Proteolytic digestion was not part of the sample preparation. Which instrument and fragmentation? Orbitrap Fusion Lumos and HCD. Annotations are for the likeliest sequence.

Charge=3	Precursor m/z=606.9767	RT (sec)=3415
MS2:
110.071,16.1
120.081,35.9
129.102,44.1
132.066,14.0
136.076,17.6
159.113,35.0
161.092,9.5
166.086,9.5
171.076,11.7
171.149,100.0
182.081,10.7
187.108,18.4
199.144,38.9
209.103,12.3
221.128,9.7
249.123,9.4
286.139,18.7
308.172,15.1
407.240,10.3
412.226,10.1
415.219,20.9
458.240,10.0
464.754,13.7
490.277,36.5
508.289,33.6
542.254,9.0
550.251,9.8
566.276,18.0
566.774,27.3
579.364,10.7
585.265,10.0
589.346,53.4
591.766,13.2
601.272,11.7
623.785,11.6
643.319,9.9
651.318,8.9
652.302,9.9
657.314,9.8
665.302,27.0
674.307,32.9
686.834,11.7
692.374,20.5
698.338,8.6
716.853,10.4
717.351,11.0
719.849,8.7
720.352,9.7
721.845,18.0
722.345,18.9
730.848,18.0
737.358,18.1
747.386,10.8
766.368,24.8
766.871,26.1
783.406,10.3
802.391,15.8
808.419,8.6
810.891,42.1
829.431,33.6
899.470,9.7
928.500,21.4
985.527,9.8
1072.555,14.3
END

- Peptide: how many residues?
  17 residues.

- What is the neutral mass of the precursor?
  Computed: 1817.908 Da. Method: (m/z − 1.00728) × 3.

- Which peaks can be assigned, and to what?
  110.071 immonium H; 120.081 immonium F; 136.076 immonium Y; 161.092 y2; 171.149 a2; 199.144 b2; 464.754 y8 2+; 651.318 y12 2+; 686.834 y13 2+; 737.358 y14 2+; 810.891 y15 2+; 928.500 y8; 985.527 y9; 1072.555 y10

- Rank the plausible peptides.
  #1 VVFTANDSGPRHYTIAA, 99%

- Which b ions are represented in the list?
  b2.

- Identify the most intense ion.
  That peak, m/z 171.149, is a2: the first 2 residues (VV), charge 1+, minus CO.

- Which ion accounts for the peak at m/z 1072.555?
  The peak at m/z 1072.555 is y10: the last 10 residues (SGPRHYTIAA), charge 1+.

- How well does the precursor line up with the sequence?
  The computed m/z is 606.9760; the error is therefore +1.2 ppm.